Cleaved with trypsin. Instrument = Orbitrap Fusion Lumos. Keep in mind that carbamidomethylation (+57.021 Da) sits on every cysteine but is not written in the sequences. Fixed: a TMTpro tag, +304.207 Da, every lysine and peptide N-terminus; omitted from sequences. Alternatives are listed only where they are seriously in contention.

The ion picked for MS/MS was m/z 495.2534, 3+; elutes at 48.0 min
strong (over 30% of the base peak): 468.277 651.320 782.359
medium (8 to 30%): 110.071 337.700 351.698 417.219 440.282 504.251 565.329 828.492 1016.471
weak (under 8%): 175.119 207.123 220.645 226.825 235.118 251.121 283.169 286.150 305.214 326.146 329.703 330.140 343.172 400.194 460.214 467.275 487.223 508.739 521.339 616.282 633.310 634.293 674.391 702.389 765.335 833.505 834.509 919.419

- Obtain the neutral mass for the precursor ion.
  Applying (m/z − 1.00728) × 3 yields 1482.738 Da.

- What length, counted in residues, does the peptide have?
  A total of 10 residues.

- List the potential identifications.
  YPHMFSGGQR (99%)

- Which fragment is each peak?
  110.071 imm. H; 175.119 y1; 207.123 internal PH-CO; 235.118 internal PH; 286.150 y2-NH3; 305.214 whole tag; 330.140 internal SGGQ; 343.172 y3-NH3; 351.698 b3²⁺; 400.194 y4-NH3; 417.219 y4; 440.282 a1; 460.214 y8²⁺; 468.277 b1; 487.223 y5-NH3; 504.251 y5; 508.739 y9²⁺; 565.329 b2; 633.310 y6-H2O; 634.293 y6-NH3; 651.320 y6; 674.391 a3; 702.389 b3; 765.335 y7-NH3; 782.359 y7; 919.419 y8; 1016.471 y9

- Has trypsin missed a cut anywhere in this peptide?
  It has none.

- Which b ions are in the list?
  b1, b2 and b3.